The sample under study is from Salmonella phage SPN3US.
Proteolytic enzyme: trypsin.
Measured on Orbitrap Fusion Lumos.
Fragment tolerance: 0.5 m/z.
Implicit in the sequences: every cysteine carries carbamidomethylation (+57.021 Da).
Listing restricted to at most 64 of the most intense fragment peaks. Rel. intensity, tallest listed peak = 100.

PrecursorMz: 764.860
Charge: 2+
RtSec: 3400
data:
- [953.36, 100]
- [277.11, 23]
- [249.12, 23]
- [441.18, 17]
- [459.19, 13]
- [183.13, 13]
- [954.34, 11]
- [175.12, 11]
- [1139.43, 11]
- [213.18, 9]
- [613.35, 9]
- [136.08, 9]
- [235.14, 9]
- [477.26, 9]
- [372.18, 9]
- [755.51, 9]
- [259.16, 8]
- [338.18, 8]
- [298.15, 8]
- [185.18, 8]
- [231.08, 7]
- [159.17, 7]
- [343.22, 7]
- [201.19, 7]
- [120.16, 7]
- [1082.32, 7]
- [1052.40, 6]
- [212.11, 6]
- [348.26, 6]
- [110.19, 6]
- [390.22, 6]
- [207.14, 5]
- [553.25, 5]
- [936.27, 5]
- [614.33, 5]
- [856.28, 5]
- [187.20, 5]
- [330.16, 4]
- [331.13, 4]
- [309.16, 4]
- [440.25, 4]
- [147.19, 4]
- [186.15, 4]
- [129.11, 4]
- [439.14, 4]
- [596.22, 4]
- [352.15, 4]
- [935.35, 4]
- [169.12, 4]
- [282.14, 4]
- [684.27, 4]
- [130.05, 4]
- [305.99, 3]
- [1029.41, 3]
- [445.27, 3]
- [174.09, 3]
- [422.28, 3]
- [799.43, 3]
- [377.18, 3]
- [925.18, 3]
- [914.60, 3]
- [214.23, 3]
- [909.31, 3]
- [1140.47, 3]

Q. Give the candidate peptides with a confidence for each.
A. EFLSVPTACGEYR (confidence 99%)

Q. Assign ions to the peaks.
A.
- immonium F, 120.16
- immonium Y, 136.08
- y1, 175.12
- a2, 249.12
- b2-H2O, 259.16
- b2, 277.11
- y2, 338.18
- b3-H2O, 372.18
- b3, 390.22
- b4-H2O, 459.19
- b4, 477.26
- y5, 684.27
- y7, 856.28
- y8-H2O, 935.35
- y8, 953.36
- y8 isotope, 954.34
- y9, 1052.40
- y10, 1139.43
- y10 isotope, 1140.47

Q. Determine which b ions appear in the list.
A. b2, b3 and b4.

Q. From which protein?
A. Uncharacterized protein (SPN3US_0099, G5DEJ2), residues 9 to 21.

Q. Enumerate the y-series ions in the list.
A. y1, y2, y5, y7, y8, y9 and y10.